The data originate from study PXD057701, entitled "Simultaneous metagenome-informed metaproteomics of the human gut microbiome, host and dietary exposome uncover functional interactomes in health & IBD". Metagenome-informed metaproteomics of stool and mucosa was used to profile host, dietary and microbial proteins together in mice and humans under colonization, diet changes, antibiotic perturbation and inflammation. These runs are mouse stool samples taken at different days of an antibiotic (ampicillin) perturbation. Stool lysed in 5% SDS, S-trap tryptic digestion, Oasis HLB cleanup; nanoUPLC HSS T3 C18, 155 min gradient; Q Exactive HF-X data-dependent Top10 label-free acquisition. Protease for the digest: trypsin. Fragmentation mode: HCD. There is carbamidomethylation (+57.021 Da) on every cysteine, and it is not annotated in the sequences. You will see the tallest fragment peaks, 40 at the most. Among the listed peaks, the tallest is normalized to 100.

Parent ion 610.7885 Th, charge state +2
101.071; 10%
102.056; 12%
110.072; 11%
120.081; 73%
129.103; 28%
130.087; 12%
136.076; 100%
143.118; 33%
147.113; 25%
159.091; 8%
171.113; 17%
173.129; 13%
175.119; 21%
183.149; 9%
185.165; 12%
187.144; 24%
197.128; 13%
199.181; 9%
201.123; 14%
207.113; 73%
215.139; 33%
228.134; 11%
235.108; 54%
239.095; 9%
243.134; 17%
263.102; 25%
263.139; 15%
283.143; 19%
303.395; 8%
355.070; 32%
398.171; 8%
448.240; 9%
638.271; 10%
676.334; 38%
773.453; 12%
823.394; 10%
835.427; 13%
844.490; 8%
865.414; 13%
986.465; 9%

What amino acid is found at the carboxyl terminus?
K = lysine.

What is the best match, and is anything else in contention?
* SFYFPMSVDK (99%)

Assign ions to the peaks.
| m/z | ion |
|---|---|
| 147.11 | y1 |
| 448.24 | y4 |
| 676.33 | y6 |
| 986.47 | y8 |
| 235.11 | b2 |
| 398.17 | b3 |
| 129.10 | y1-H2O |
| 130.09 | y1-NH3 |
| 207.11 | a2 |
| 120.08 | immonium F |
| 136.08 | immonium Y |

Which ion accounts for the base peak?
m/z 136.076 is immonium Y: the immonium ion of tyrosine.

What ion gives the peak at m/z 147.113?
It is y1 at m/z 147.113: the last residue (K), charge 1+.

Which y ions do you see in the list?
y1, y4, y6 and y8.

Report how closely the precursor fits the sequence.
m/z (calc) = 610.7864; error = +3.4 ppm.